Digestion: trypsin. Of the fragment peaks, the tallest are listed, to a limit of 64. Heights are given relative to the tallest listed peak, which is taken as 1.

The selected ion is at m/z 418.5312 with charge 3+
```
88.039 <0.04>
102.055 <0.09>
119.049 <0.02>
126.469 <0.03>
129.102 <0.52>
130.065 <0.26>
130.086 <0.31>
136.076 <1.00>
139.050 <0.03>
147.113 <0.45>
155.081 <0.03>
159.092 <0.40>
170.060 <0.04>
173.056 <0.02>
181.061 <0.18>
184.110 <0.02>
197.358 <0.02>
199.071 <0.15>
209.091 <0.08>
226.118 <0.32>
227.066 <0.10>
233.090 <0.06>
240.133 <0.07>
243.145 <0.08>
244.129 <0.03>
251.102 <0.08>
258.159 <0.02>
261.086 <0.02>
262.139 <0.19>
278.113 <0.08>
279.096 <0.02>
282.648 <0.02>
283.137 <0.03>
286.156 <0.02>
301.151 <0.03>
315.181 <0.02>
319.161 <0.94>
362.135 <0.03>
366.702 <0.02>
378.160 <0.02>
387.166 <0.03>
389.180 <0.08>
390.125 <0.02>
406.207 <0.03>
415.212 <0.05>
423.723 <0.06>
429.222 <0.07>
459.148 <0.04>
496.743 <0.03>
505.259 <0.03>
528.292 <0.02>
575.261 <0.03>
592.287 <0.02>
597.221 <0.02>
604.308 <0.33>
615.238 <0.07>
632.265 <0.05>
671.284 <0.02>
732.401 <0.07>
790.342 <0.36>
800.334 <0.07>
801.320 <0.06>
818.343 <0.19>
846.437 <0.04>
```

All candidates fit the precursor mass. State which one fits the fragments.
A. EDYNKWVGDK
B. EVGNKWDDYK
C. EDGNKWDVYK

It is A, EDYNKWVGDK.

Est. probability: 99%
Annotation:
147.113	y1
262.139	y2
319.161	y3
604.308	y5
732.401	y6
366.702	y6++
846.437	y7
423.723	y7++
505.259	y8++
129.102	y1-H2O
130.086	y1-NH3
244.129	y2-H2O
301.151	y3-H2O
415.212	y7-NH3++
496.743	y8-NH3++
227.066	b2-H2O
390.125	b3-H2O
632.265	b5-H2O
818.343	b6-H2O
102.055	a1
173.056	int(GD)
243.145	int(NK)
251.102	int(DY-CO)
258.159	int(WV-CO)
278.113	int(YN)
279.096	int(DY)
286.156	int(WV)
315.181	int(KW)
406.207	int(YNK)
429.222	int(NKW)
528.292	int(NKWV)
592.287	int(YNKW)
88.039	immonium D
136.076	immonium Y
159.092	immonium W